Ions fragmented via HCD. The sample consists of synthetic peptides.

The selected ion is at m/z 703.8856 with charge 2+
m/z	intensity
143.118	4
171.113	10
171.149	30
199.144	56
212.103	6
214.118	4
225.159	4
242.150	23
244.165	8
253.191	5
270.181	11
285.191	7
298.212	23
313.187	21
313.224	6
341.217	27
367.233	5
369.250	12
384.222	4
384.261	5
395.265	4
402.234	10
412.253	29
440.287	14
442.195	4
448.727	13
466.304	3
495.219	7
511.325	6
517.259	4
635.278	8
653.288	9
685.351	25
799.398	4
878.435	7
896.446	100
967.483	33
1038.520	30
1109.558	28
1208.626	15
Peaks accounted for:
- y2, 244.165
- y4, 402.234
- y5, 517.259
- y7, 685.351
- y8, 799.398
- y9, 896.446
- y9++, 448.727
- y10, 967.483
- y11, 1038.520
- y12, 1109.558
- y13, 1208.626
- b2, 199.144
- b3, 298.212
- b4, 369.250
- b5, 440.287
- b6, 511.325
- y4-H2O, 384.222
- y9-H2O, 878.435
- a2, 171.149
- internal VA-CO, 143.118
- internal VA, 171.113
- internal PN, 212.103
- internal AAA, 214.118
- internal VAA, 242.150
- internal VVA, 270.181
- internal VAAA, 313.187
- internal VVAA, 341.217
- internal PADGT, 442.195
- internal PNPAD, 495.219
Sequence: VVVAAAPNPADGTPK - 99%
Mods: none
Mass error: +0.1 ppm
Backbone bonds with an ion: 10 of 14
Precursor neutral mass: 1405.757 Da
Residues whose order the peaks leave open: P9-A10, G12-T13, P14-K15